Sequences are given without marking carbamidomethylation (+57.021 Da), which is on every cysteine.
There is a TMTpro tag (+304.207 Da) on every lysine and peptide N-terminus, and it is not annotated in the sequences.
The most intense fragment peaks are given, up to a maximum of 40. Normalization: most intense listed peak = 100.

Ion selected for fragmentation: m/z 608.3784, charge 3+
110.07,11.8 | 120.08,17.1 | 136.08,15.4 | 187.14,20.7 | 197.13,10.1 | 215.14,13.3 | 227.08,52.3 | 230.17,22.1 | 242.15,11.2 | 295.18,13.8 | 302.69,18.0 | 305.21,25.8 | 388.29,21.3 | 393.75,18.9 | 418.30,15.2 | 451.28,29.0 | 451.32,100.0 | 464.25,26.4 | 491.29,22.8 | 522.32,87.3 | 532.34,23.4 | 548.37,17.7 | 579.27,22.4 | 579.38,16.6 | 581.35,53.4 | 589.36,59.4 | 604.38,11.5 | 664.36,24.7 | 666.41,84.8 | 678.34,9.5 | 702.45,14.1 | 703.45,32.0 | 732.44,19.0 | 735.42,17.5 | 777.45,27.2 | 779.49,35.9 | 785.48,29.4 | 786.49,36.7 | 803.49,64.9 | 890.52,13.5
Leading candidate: LNGLTLQLSQK
Estimated probability: 99%
Matched intensity: 41% | Bonds covered: 9 of 10 | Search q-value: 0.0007 | Measured neutral mass: 1822.113 Da
Fragment matches:
451.32  y1
579.38  y2
666.41  y3
779.49  y4
418.30  b1
532.34  b2
589.36  b3
702.45  b4
803.49  b5
890.52  y5-NH3
785.48  b5-H2O
305.21  intact tag

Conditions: Protease for the digest: trypsin. Note that the instrument was Orbitrap Exploris 480. Where isotope peaks gave a fragment's charge, it was converted to its singly charged m/z.